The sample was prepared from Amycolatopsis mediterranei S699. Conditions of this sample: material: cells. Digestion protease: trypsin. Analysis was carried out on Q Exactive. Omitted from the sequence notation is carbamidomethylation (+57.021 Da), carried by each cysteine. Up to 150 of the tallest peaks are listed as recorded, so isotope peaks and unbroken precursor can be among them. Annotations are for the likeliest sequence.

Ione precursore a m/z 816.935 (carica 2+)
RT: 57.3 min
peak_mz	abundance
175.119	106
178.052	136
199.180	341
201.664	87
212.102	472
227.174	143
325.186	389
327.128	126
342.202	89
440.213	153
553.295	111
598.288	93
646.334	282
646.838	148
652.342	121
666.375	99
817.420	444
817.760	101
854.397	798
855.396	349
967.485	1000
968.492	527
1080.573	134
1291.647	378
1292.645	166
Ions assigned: 175.119 = y1 | 652.342 = y5 | 854.397 = y7 | 967.485 = y8 | 1080.573 = y9 | 1291.647 = y11 | 646.334 = y11 2+ | 227.174 = b2 | 342.202 = b3 | 553.295 = b5 | 666.375 = b6 | 199.180 = a2 | 212.102 = internal-PN | 325.186 = internal-PNI | 327.128 = internal-DPN | 440.213 = internal-LDPN | 646.838 = y11 2+ isotope | 855.396 = y7 isotope | 968.492 = y8 isotope | 1292.645 = y11 isotope
Top candidate: LLDPNILSDTFTQR
ID confidence: 0.99
PTMs: none | Monoisotopic mass: 1631.8519 Da | Explained intensity: 87% | Taxon: Amycolatopsis mediterranei | Precursor neutral mass: 1631.855 Da | Order not shown by the fragments: P4-N5, S8-D9, T10-Q13